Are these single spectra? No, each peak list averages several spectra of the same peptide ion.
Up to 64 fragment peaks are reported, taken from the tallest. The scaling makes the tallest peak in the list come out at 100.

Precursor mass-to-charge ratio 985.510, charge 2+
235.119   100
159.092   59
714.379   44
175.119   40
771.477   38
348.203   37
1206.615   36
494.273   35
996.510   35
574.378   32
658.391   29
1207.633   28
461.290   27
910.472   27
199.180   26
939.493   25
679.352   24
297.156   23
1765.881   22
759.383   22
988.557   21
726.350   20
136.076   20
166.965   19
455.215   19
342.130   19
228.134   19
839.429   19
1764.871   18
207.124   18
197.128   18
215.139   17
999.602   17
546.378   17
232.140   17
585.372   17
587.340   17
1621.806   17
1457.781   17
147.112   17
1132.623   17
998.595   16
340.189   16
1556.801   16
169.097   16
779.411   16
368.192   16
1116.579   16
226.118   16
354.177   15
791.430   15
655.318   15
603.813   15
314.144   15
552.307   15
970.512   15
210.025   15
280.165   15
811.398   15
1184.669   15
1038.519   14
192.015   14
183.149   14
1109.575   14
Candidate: AGVWPLEDNPLVNAPHIQ
Probability correct: 0.90
Mods: none | Elemental formula: C90H136N24O26 | Share of listed intensity explained: 12% | Bond coverage: 5 of 17 | Protein: Glycine dehydrogenase (decarboxylating) (gcvP, P33195) | Position in protein: 887-904 | Species: Escherichia coli | Order not fixed by the main ion series: A1-V3, P5-N9, P10-V12, N13-A14, P15-Q18
Peaks accounted for:
235.119   100 (unknown)
159.092   59 (immonium W)
714.379   44 (unknown)
175.119   40 (unknown)
771.477   38 (unknown)
348.203   37 (unknown)
1206.615   36 (unknown)
494.273   35 (y4)
996.510   35 (unknown)
574.378   32 (unknown)
658.391   29 (unknown)
1207.633   28 (unknown)
461.290   27 (unknown)
910.472   27 (unknown)
199.180   26 (unknown)
939.493   25 (unknown)
679.352   24 (y6)
297.156   23 (unknown)
1765.881   22 (unknown)
759.383   22 (unknown)
988.557   21 (y9)
726.350   20 (unknown)
136.076   20 (unknown)
166.965   19 (unknown)
455.215   19 (unknown)
342.130   19 (unknown)
228.134   19 (b3)
839.429   19 (unknown)
1764.871   18 (unknown)
207.124   18 (unknown)
197.128   18 (unknown)
215.139   17 (unknown)
999.602   17 (unknown)
546.378   17 (unknown)
232.140   17 (unknown)
585.372   17 (unknown)
587.340   17 (unknown)
1621.806   17 (unknown)
1457.781   17 (unknown)
147.112   17 (unknown)
1132.623   17 (unknown)
998.595   16 (unknown)
340.189   16 (unknown)
1556.801   16 (y14)
169.097   16 (unknown)
779.411   16 (unknown)
368.192   16 (unknown)
1116.579   16 (unknown)
226.118   16 (unknown)
354.177   15 (unknown)
791.430   15 (unknown)
655.318   15 (unknown)
603.813   15 (unknown)
314.144   15 (unknown)
552.307   15 (unknown)
970.512   15 (unknown)
210.025   15 (unknown)
280.165   15 (unknown)
811.398   15 (unknown)
1184.669   15 (unknown)
1038.519   14 (unknown)
192.015   14 (unknown)
183.149   14 (unknown)
1109.575   14 (unknown)

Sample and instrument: Sample origin: Escherichia coli. Fragmentation used: HCD.